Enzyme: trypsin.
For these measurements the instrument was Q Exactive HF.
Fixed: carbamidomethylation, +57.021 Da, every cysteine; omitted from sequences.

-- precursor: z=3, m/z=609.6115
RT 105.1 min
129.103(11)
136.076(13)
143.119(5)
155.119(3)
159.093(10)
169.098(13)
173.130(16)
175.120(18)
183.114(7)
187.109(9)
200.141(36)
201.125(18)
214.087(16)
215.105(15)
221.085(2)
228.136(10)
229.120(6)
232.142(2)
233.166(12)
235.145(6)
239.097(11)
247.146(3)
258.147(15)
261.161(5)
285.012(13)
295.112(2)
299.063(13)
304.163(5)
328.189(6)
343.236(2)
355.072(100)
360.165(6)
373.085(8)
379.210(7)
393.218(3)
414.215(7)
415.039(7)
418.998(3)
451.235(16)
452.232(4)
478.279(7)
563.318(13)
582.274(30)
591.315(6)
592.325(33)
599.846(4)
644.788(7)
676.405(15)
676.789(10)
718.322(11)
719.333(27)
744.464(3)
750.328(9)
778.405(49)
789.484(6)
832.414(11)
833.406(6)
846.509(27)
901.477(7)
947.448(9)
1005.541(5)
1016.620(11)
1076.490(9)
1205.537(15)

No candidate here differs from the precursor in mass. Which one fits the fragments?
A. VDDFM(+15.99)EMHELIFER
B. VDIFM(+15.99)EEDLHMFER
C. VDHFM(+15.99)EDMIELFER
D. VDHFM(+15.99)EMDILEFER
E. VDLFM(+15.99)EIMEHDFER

Best fit: B
The b and y ions that match come to 4 for A, 13 for B, 4 for C, 4 for D and 9 for E.

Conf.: 99%
Fragment ions:
  175.120 y1 +R
  304.163 y2 +E
  451.235 y3 +F
  582.274 y4 +M
  719.333 y5 +H
  832.414 y6 +L
  947.448 y7 +D
  1076.490 y8 +E
  1205.537 y9 +E
  676.789 y10(2+) +M(+15.99)
  750.328 y11(2+) +F
  215.105 b2 +VD
  328.189 b3 +I
  644.788 y10-CH4SO(2+)
  718.322 y11-CH4SO(2+)
  187.109 a2